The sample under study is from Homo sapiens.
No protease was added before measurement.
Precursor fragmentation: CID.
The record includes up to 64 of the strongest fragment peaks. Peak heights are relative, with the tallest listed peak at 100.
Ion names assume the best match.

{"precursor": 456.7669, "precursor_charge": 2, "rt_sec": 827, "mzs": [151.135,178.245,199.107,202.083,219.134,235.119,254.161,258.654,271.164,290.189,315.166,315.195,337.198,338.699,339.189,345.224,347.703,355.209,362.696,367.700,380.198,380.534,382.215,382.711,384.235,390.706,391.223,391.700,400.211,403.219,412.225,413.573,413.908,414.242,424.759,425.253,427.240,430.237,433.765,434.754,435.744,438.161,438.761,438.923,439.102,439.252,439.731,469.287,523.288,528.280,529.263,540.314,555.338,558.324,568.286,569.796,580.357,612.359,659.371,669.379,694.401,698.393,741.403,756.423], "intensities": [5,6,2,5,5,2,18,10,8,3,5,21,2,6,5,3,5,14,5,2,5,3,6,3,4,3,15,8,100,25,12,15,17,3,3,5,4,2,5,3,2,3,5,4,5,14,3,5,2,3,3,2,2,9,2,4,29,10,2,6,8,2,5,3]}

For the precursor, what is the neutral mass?
Evaluating 2 × (m/z − 1.00728) gives 911.519 Da.

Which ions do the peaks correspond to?
y2 at 219.134; b2 at 254.161; y3-H2O at 315.166; b3-H2O at 337.198; b6-H2O²⁺ at 338.699; b6-NH3²⁺ at 339.189; b6²⁺ at 347.703; b3 at 355.209; b7-H2O²⁺ at 382.215; b7²⁺ at 391.223; y5-H2O at 540.314; y5 at 558.324; b5 at 580.357; y6 at 659.371; b6 at 694.401; y7 at 756.423

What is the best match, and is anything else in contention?
RPTPKNSL
Posterior probability: 0.99